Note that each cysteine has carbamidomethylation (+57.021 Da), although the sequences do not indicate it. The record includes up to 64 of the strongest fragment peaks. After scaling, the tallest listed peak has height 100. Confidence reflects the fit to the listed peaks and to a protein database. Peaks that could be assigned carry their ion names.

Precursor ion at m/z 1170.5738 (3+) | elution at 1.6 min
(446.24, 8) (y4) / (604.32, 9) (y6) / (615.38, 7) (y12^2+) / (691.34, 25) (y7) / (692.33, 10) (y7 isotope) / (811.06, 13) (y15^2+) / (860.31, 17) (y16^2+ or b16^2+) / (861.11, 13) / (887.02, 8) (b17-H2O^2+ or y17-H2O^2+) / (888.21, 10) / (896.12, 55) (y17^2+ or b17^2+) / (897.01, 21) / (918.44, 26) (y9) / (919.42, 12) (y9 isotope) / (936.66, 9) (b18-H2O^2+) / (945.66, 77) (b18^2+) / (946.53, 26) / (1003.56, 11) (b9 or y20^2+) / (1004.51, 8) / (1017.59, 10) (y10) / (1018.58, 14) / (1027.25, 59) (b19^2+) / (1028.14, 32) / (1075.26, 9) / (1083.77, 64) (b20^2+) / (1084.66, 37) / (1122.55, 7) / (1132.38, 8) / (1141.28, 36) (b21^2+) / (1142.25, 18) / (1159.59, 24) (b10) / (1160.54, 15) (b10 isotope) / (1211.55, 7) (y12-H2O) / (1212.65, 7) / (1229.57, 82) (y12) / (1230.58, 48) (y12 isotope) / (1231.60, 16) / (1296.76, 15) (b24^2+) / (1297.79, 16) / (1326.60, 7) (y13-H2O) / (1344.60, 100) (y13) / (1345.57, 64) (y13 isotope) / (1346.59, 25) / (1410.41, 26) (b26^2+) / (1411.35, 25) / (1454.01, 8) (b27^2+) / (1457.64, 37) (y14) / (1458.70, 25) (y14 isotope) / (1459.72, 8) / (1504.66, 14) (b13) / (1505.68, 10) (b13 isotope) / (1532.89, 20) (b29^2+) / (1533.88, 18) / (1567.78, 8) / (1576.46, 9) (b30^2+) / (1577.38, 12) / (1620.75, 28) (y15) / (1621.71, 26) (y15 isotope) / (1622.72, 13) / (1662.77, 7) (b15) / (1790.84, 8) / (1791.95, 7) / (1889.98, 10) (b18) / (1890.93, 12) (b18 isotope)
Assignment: NPALITMFDRPTFSAGAVYIDPDVNISGTSPSR, almost certain, 99%
Precursor error: -8.6 ppm; Share of listed intensity explained: 74%; Bonds covered: 13 of 32

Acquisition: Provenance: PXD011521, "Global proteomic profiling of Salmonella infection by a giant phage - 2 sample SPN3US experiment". The proteins underwent trypsin digestion. Which instrument? LTQ Orbitrap Velos. Fragment m/z values are accurate only to about 0.5.